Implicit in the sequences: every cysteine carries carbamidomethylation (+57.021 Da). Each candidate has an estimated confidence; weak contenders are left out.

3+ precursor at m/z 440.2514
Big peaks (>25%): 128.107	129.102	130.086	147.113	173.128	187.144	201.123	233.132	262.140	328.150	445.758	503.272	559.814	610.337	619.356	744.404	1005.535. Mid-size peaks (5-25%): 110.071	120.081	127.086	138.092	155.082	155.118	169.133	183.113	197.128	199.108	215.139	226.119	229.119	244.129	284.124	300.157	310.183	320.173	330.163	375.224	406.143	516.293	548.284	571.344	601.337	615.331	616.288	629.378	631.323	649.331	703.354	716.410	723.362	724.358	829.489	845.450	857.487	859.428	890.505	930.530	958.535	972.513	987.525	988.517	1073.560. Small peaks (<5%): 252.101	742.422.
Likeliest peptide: VTLDYRPVIDK
Match probability: 0.99
Chemical formula: C60H99N15O18 | Explained intensity: 62% | Protein match: Succinate dehydrogenase [ubiquinone] flavoprotein subunit, mitochondrial (Sdha, Q920L2) | Position in protein: 629-639 | Taxon: Rattus norvegicus
Marked peaks: 129.102 [y1-H2O], 130.086 [y1-NH3], 147.113 [y1], 169.133 [internal PV-CO], 173.128 [a2], 183.113 [b2-H2O], 187.144 [internal TL-CO], 197.128 [internal PV], 201.123 [b2], 215.139 [internal TL], 229.119 [internal LD], 244.129 [y2-H2O], 262.140 [y2], 320.173 [internal YR], 375.224 [y3], 445.758 [y7(2+)], 503.272 [y8(2+)], 516.293 [internal YRPV], 548.284 [internal LDYR], 559.814 [y9(2+)], 571.344 [y5], 601.337 [y10-H2O(2+)], 610.337 [y10(2+)], 845.450 [b7], 890.505 [y7], 987.525 [y8-H2O], 988.517 [y8-NH3], 1005.535 [y8]

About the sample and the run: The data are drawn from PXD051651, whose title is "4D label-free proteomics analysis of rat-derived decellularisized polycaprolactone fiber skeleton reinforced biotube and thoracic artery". Organism of origin: Rattus norvegicus. Recorded for this sample: material: decellularized polycaprolactone fiber reinforced biotube. Enzymatic digestion was performed using trypsin. These are HCD spectra acquired on Orbitrap Fusion.